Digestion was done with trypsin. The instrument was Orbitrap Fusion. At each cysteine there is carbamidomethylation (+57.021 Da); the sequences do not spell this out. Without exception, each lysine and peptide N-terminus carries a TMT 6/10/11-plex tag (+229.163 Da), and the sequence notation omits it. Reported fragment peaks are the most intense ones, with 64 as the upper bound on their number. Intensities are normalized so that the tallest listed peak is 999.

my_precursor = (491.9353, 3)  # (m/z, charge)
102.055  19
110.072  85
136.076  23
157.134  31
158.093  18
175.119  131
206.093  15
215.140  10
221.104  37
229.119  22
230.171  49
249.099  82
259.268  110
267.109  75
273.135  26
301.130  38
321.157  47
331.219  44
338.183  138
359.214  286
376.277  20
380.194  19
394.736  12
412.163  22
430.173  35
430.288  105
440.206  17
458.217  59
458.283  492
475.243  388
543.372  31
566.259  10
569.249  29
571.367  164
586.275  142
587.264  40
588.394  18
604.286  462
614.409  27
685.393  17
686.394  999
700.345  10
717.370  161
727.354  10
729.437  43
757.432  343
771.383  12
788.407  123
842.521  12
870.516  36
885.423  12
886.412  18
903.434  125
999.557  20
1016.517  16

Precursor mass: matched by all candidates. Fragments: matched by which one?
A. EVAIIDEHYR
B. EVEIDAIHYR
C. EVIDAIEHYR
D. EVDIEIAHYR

C: EVIDAIEHYR. The b and y ion matches total 9 for A, 7 for B, 15 for C and 9 for D.

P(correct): 0.99
Annotated peaks:
mz,ion
102.055,immonium E
110.072,immonium H
136.076,immonium Y
158.093,y_1-NH3
175.119,y_1
229.119,ID internal
230.171,whole tag
249.099,EH-H2O internal
267.109,EH internal
273.135,HY-CO internal
301.130,HY internal
321.157,y_2-NH3
331.219,a_1
338.183,y_2
359.214,b_1
380.194,IEH internal
412.163,EHY-H2O internal
430.173,EHY internal
430.288,a_2
458.217,y_3-NH3
458.283,b_2
475.243,y_3
543.372,a_3
571.367,b_3
586.275,y_4-H2O
587.264,y_4-NH3
604.286,y_4
686.394,b_4
700.345,y_5-NH3
717.370,y_5
729.437,a_5
757.432,b_5
771.383,y_6-NH3
788.407,y_6
842.521,a_6
870.516,b_6
885.423,y_7-H2O
886.412,y_7-NH3
903.434,y_7
999.557,b_7
1016.517,y_8